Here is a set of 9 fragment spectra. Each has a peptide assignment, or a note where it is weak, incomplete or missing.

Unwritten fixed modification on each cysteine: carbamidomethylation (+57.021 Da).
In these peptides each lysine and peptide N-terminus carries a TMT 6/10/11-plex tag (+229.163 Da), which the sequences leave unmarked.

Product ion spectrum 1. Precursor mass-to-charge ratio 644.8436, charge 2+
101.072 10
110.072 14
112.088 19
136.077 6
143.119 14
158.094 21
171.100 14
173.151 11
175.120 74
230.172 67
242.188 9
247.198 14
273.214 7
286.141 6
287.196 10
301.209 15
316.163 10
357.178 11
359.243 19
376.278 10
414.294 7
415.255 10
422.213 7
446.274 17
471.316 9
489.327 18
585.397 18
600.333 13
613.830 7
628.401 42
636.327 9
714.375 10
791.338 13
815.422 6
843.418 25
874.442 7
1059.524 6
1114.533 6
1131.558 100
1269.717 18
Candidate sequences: {"GQGQNEIGTR": "99%"}
Peak assignments: 175.120 (y1), 230.172 (whole tag), 843.418 (b6), 158.094 (y1-NH3), 112.088 (R-NH3 immonium), 446.274 (y4), 600.333 (b4), 357.178 (NEI internal), 415.255 (b2), 316.163 (y3-NH3), 714.375 (b5), 101.072 (Q immonium), 287.196 (b1), 636.327 (precursor-NH3^2), 874.442 (y8), 815.422 (a6)

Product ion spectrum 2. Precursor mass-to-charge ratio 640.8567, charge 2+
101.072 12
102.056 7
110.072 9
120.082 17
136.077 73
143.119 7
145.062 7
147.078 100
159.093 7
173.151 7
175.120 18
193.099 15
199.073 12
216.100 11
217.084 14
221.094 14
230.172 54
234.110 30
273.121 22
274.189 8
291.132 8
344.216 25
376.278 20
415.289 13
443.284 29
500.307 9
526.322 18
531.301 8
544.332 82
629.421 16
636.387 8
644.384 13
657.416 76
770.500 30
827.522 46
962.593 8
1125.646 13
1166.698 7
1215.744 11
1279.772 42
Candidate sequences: {"NVTIIGYGSQ": "99%"}
Peak assignments: 147.078 (y1), 544.332 (b3), 657.416 (b4), 136.077 (Y immonium), 230.172 (whole tag), 827.522 (b6), 770.500 (b5), 234.110 (y2), 443.284 (b2), 344.216 (b1), 273.121 (y3-H2O), 526.322 (b3-H2O), 629.421 (a4), 193.099 (GY-CO internal), 217.084 (y2-NH3), 221.094 (GY internal), 415.289 (a2), 101.072 (Q immonium), 216.100 (y2-H2O), 291.132 (y3), 145.062 (GS internal)

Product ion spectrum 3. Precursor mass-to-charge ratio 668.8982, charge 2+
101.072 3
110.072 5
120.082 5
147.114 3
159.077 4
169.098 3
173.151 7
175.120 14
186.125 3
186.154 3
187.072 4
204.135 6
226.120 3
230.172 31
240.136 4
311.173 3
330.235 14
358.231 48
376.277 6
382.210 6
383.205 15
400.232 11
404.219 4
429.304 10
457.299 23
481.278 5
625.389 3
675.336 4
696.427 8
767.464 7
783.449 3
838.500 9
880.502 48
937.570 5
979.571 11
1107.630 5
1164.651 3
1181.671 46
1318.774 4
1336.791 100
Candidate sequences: {"QVPAAAAVPGAR": "99%"}
Peak assignments: 1336.791 (precursor), 358.231 (b1), 880.502 (y10), 230.172 (whole tag), 457.299 (b2), 383.205 (y4-NH3), 175.120 (y1), 330.235 (a1), 400.232 (y4), 979.571 (y11), 429.304 (a2), 838.500 (b7), 696.427 (b5), 767.464 (b6), 382.210 (PAAAA internal), 481.278 (PAAAAV internal), 937.570 (b8), 240.136 (PAA internal), 311.173 (PAAA internal), 101.072 (Q immonium), 783.449 (y9), 226.120 (PGA internal), 169.098 (PA internal), 625.389 (b4)

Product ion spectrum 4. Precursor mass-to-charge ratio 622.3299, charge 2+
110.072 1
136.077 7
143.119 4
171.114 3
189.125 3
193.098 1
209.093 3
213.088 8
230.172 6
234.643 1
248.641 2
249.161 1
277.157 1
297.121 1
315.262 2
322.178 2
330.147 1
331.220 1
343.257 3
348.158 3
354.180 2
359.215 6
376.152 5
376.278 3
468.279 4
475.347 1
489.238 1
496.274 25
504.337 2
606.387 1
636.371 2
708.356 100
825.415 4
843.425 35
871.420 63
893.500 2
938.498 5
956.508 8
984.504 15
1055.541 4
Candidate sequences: {"EHPDYLAVA": "99%"}
Peak assignments: 708.356 (b4), 871.420 (b5), 843.425 (a5), 496.274 (b2), 984.504 (b6), 956.508 (a6), 213.088 (PD internal), 136.077 (Y immonium), 359.215 (b1), 230.172 (whole tag), 376.152 (PDY internal), 468.279 (a2), 1055.541 (b7), 189.125 (y2), 171.114 (y2-H2O), 110.072 (H immonium), 277.157 (YL internal), 249.161 (YL-CO internal), 489.238 (PDYL internal), 331.220 (a1)

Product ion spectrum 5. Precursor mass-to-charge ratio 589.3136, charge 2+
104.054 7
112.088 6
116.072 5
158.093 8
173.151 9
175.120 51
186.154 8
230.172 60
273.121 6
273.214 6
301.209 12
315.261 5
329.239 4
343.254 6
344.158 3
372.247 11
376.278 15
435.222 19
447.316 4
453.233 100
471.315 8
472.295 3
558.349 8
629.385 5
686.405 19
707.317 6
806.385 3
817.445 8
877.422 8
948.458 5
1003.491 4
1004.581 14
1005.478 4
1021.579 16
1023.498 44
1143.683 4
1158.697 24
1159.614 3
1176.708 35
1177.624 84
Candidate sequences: {"AAVSAGMADR": "99%"}
Peak assignments: 1177.624 (precursor), 230.172 (whole tag), 175.120 (y1), 686.405 (b6), 301.209 (b1), 372.247 (b2), 158.093 (y1-NH3), 558.349 (b4), 471.315 (b3), 877.422 (y9), 817.445 (b7), 104.054 (M immonium), 707.317 (y7), 273.214 (a1), 273.121 (y2-NH3), 112.088 (R-NH3 immonium), 629.385 (b5), 806.385 (y8), 344.158 (y3-NH3)

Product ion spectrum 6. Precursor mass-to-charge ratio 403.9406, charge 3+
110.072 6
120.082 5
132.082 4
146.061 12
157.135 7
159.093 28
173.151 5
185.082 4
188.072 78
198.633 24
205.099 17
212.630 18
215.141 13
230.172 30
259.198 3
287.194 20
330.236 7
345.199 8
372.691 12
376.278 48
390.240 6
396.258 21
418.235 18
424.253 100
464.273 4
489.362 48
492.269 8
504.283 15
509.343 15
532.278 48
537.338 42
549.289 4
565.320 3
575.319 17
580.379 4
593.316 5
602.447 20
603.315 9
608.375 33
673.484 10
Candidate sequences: {"GHLAILK": "99%"}
Peak assignments: 424.253 (b2), 489.362 (y2), 376.278 (y1), 537.338 (b3), 608.375 (b4), 230.172 (whole tag), 396.258 (a2), 287.194 (b1), 602.447 (y3), 212.630 (b2^2), 509.343 (a3), 673.484 (y4), 110.072 (H immonium), 580.379 (a4), 259.198 (a1)

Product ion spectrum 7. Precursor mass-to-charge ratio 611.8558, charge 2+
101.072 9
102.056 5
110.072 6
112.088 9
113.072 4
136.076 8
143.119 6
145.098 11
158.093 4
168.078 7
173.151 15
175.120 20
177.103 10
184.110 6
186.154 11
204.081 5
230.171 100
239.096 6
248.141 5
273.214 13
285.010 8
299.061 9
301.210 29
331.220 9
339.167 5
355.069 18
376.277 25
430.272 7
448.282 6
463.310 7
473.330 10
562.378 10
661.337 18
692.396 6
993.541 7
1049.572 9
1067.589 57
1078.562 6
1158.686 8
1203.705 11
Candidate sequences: {"TQSDVSK": "45%"}
Peak assignments: 230.171 (whole tag), 376.277 (y1), 661.337 (b4), 562.378 (y3), 101.072 (Q immonium), 331.220 (b1), 463.310 (y2)

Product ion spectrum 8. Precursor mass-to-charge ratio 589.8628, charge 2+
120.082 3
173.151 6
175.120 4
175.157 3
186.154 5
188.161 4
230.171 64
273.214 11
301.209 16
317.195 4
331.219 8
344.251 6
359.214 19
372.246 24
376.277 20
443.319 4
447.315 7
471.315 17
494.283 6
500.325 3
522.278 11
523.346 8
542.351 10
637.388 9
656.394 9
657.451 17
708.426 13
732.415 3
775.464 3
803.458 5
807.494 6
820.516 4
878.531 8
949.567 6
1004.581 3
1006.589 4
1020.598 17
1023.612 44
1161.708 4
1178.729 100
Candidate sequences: {"AAVANFK": "90%"}
Peak assignments: 1178.729 (precursor), 230.171 (whole tag), 372.246 (b2), 376.277 (y1), 471.315 (b3), 301.209 (b1), 708.426 (y4), 273.214 (a1), 542.351 (b4), 656.394 (b5), 637.388 (y3), 523.346 (y2), 878.531 (y6), 807.494 (y5), 344.251 (a2), 803.458 (b6), 443.319 (a3), 120.082 (F immonium), 775.464 (a6)

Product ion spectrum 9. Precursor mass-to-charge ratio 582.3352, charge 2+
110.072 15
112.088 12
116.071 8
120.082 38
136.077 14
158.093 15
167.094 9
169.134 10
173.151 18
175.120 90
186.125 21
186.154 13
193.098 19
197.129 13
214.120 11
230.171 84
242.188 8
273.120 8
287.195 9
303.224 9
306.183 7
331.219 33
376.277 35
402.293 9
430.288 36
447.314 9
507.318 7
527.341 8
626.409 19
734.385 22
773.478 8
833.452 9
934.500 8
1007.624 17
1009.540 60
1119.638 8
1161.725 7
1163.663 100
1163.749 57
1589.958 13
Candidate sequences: {"TVPVFTDR": "99%"}
Peak assignments: 1163.663 (precursor), 175.120 (y1), 230.171 (whole tag), 120.082 (F immonium), 430.288 (b2), 331.219 (b1), 734.385 (y6), 626.409 (b4), 158.093 (y1-NH3), 112.088 (R-NH3 immonium), 303.224 (a1), 833.452 (y7), 402.293 (a2), 527.341 (b3), 273.120 (y2-NH3), 773.478 (b5)

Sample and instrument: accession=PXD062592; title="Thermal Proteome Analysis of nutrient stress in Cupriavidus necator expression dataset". Source species: Cupriavidus necator H16. enzyme=trypsin. Acquisition instrument: Q Exactive. These are deconvoluted peaks, so an ion of higher charge, the precursor included, can appear at its 1+ m/z.